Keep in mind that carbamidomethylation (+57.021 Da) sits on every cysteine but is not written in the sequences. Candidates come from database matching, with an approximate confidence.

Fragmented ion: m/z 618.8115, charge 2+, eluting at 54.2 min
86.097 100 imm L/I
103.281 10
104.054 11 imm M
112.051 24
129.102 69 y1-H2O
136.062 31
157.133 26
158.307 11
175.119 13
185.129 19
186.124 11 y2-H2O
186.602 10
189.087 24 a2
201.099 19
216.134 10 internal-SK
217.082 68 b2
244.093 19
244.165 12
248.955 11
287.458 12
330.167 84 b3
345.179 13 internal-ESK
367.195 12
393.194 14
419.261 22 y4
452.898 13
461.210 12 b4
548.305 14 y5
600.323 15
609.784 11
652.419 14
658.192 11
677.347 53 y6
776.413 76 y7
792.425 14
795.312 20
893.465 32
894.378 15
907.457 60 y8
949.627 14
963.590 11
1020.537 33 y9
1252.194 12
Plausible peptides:
1) TDLMVEESKGK [very strong]
Chemical formula: C51H89N13O20S
Calculated monoisotopic mass: 1235.6068 Da
Matched intensity: 61%
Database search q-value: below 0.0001
From protein: 6-phosphogluconate dehydrogenase, decarboxylating (gnd, Q931R3)
Protein positions: 38-48
Organism: Staphylococcus aureus
Stretches of unproven order: T1-D2, S8-K11

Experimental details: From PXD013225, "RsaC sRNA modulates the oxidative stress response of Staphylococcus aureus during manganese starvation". Organism: Staphylococcus aureus. Sample conditions: material: cytoplasmic proteins; method: label-free nanoLC-MS/MS. The protein sample was treated with trypsin for digestion.